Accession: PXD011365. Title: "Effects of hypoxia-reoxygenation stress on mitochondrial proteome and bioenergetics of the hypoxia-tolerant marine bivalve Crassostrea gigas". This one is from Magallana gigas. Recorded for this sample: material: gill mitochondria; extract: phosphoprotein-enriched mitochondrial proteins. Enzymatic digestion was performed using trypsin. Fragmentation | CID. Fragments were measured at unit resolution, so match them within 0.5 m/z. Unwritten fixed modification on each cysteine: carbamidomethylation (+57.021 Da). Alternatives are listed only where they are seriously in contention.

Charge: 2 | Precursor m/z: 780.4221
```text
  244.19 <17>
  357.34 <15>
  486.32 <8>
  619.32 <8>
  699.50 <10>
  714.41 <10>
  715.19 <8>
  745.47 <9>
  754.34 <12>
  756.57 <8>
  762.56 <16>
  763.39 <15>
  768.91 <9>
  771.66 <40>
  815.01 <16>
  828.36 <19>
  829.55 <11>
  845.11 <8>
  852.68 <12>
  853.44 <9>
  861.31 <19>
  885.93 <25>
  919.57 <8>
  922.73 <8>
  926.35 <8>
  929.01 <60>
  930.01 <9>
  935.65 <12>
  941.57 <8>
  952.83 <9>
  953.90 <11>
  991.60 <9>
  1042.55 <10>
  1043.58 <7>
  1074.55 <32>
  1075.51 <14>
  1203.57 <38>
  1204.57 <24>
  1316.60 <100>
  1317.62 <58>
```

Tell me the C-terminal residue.
K = lysine.

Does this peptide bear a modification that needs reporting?
Yes, the peptide has acetylation on the N-terminus.

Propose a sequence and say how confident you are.
(ac)-SFLQTLENVELPK (prob. 99%)

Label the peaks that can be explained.
y2 +PK	244.19
y3 +L	357.34
y4 +E	486.32
y6 +NV	699.50
y7 +E	828.36
y8 +L	941.57
y9 +T	1042.55
b5	619.32
b7 +LE	861.31
b9 +NV	1074.55
b10 +E	1203.57
b11 +L	1316.60
b6-H2O	714.41
p-H2O(2+)	771.66
y7+i	829.55
y9+i	1043.58
b9+i	1075.51
b10+i	1204.57
b11+i	1317.62

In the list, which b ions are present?
b5, b7, b9, b10 and b11.

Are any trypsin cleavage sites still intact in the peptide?
No missed cleavages.